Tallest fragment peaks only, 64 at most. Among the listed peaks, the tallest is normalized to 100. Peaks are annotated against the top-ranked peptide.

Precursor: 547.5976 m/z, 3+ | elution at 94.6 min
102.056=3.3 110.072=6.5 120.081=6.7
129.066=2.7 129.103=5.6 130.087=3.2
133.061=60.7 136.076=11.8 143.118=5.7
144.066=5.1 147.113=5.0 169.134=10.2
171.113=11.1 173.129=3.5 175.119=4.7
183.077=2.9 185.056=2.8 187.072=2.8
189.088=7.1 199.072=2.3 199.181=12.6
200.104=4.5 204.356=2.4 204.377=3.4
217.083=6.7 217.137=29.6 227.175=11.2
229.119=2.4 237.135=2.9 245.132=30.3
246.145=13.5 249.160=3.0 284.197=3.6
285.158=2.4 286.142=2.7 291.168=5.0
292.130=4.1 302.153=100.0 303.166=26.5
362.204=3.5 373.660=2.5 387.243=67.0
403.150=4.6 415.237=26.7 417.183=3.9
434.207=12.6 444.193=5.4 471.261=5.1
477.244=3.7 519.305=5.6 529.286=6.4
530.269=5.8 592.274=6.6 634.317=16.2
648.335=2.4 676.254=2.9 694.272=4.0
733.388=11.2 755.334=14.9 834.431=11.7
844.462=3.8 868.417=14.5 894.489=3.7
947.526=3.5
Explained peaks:
- y1, 147.11
- y3, 291.17
- y4, 362.20
- y7, 634.32
- y8, 733.39
- y9, 834.43
- y10, 947.53
- b2, 217.08
- b4, 403.15
- b6, 694.27
- y1-H2O, 129.10
- y1-NH3, 130.09
- y5-H2O, 415.24
- y11-H2O++, 529.29
- b2-H2O, 199.07
- b6-H2O, 676.25
- a2, 189.09
- imm. E, 102.06
- imm. Y, 136.08
Proposed peptide: DTGEYQITVSNAAGSK
Confidence in the match: 99%
Elemental formula: C68H109N19O28
Monoisotopic mass: 1639.7689 Da
Intensity explained: 21%
Bonds covered: 9 of 15
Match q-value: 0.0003
Precursor neutral mass: 1639.771 Da
Order not fixed by the main ion series: D1-T2, G3-E4, Y5-Q6, S10-A12, G14-S15

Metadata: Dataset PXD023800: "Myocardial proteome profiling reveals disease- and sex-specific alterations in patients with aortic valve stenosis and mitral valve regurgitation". Sample source (organism): Homo sapiens. Left ventricular myocardial biopsies from patients with aortic valve stenosis, mitral valve regurgitation and healthy donor hearts were profiled by label-free proteomics to find disease- and sex-specific protein changes. Individual samples were measured on an Orbitrap Fusion, and a pooled reference peptide mix from all groups was measured on a Q Exactive HF-X. The sample: run type: pooled QC; method: Q Exactive HF-X, label-free data-dependent acquisition, unfractionated. Proteins were subjected to digestion with trypsin. Fragmentation type: HCD.